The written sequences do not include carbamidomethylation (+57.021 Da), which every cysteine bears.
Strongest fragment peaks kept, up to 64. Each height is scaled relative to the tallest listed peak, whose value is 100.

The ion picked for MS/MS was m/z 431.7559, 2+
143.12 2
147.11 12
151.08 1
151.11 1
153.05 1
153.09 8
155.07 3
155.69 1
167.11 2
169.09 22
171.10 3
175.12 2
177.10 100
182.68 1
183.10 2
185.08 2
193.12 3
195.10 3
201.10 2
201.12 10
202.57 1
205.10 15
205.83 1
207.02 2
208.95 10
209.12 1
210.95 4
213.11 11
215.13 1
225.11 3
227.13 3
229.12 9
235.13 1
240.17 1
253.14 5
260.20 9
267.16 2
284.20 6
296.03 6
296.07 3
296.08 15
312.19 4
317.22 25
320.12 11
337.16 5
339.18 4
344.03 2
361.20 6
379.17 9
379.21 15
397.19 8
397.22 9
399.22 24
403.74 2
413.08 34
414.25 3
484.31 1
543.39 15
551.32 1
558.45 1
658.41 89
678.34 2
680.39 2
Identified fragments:
- y1 +K, 147.11
- y2 +I, 260.20
- y3 +G, 317.22
- y5 +IL, 543.39
- y6 +D, 658.41
- b2 +GF, 205.10
- b3 +D, 320.12
- a2, 177.10
- int. DI-CO, 201.12
- int. DI, 229.12
- int. ILG, 284.20
- int. DILG, 399.22
Sequences that fit:
1. GFDILGIK [95%]
Modifications: none
Calculated mass: 861.4960 Da
Error: +1.4 ppm
Matched intensity: 58%
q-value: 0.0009
Protein match: Arginine--tRNA ligase, cytoplasmic (Rars1, Q9D0I9)
Species: Mus musculus
Precursor neutral mass: 861.497 Da

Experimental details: The biological source of the sample is Mus musculus. Sample details: material: RNA pull-down eluate from differentiated neuronal cell lysate; extract: desthiobiotinylated RNA affinity purification. The sample was digested using trypsin. The data come from Q Exactive HF. The peak lists were processed by MaxQuant, which moves fragments of known charge to their 1+ m/z.